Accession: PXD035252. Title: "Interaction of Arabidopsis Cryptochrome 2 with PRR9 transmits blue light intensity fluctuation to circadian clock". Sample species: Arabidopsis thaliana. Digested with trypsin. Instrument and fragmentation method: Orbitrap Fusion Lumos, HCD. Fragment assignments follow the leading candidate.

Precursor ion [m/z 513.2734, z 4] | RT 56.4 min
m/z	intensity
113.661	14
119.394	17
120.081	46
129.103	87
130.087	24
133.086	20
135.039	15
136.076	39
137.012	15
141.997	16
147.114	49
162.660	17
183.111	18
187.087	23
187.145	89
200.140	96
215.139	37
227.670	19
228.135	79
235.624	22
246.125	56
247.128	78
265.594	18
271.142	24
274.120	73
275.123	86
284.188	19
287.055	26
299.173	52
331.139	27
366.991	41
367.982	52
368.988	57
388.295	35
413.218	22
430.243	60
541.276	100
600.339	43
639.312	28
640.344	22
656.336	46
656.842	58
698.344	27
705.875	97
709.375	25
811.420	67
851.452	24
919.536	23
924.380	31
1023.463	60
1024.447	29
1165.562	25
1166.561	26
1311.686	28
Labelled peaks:
ion	m/z
y1 +K	147.11
y3 +LK	388.30
y7	919.54
y10 +DNY	1311.69
y10++	656.34
y11++ +V	705.88
b2 +[+57.0215]-AV	228.14
b3 +A	299.17
b4 +N	413.22
b5 +Q	541.28
b6 +V	640.34
y1-H2O	129.10
y1-NH3	130.09
a2	200.14
Y immonium	136.08
y10++ isotope	656.84
Ranking:
  [+57.0215]-AVANQVVDNYYRPDLKK (prob. 0.70)
  something unlisted (prob. 0.30)
Neutral mass: 2049.064 Da